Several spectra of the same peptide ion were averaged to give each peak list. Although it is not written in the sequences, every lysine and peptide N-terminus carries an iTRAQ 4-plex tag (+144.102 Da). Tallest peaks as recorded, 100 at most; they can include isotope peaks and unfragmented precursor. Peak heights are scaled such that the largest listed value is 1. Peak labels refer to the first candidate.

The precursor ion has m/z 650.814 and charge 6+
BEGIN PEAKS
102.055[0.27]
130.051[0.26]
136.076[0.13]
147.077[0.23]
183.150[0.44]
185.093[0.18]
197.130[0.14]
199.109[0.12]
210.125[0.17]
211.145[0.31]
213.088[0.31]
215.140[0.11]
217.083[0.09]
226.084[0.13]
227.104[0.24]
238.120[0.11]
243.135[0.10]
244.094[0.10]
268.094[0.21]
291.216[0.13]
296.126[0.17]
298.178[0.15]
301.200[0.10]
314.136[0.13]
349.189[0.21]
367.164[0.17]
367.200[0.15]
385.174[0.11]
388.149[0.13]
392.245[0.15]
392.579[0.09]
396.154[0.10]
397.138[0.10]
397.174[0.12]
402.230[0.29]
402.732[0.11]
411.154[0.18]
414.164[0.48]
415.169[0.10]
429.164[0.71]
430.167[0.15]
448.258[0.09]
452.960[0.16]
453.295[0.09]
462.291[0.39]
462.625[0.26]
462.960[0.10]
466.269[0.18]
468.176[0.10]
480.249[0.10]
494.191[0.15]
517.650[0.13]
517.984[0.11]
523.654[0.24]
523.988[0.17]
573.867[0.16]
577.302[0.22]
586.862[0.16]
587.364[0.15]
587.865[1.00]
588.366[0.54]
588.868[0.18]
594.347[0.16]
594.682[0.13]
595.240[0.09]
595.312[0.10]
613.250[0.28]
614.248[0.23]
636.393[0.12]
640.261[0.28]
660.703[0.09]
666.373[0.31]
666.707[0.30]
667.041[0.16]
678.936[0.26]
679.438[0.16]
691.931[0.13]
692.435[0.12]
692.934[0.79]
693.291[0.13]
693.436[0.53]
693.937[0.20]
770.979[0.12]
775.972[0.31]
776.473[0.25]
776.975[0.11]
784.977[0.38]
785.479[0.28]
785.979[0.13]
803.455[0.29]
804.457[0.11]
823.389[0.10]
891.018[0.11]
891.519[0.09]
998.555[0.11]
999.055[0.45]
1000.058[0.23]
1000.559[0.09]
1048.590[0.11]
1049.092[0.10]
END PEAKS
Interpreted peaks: 102.055 immonium E, 130.051 y1-NH3, 147.077 y1, 244.094 y2-H2O, 296.126 int(PDT-H2O), 298.178 int(LPS), 301.200 b3++, 314.136 int(PDT), 392.245 b7+++, 392.579 b7+++ isotope, 397.174 int(PSPD), 402.230 b5++, 402.732 b5++ isotope, 429.164 int(PDTD), 430.167 int(PDTD) isotope, 462.291 b9+++, 462.625 b9+++ isotope, 462.960 b9+++ 2nd isotope, 523.654 b11+++, 523.988 b11+++ isotope, 587.865 b7++, 588.366 b7++ isotope, 588.868 b7++ 2nd isotope, 594.347 b13+++, 594.682 b13+++ isotope, 613.250 int(PSPDTD), 636.393 b8++, 666.373 b15+++, 666.707 b15+++ isotope, 667.041 b15+++ 2nd isotope, 692.934 b9++, 693.291 int(PLSS(+79.97)VE), 693.436 b9++ isotope, 693.937 b9++ 2nd isotope, 775.972 b11-H2O++, 776.473 b11-H2O++ isotope, 776.975 b11-H2O++ 2nd isotope, 784.977 b11++, 785.479 b11++ isotope, 785.979 b11++ 2nd isotope, 803.455 b5, 804.457 b5 isotope, 891.018 b13++, 891.519 b13++ isotope, 999.055 b15++, 1048.590 b16++, 1049.092 b16++ isotope
Sequence: KSPSDVKPLPSPDTDVPLSS(+79.97)VEIENPETS(+79.97)DQ
Confidence in the match: very weak, 35%
Alternatives: KSPSDVKPLPSPDTDVPLS(+79.97)SVEIENPETS(+79.97)DQ - very weak, 30%; KSPSDVKPLPSPDTDVPLSS(+79.97)VEIENPET(+79.97)SDQ - very weak, 10%; KSPSDVKPLPSPDTDVPLS(+79.97)SVEIENPET(+79.97)SDQ - very weak, 10%

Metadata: The specimen is from Plasmodium falciparum. The experiment used HCD for fragmentation.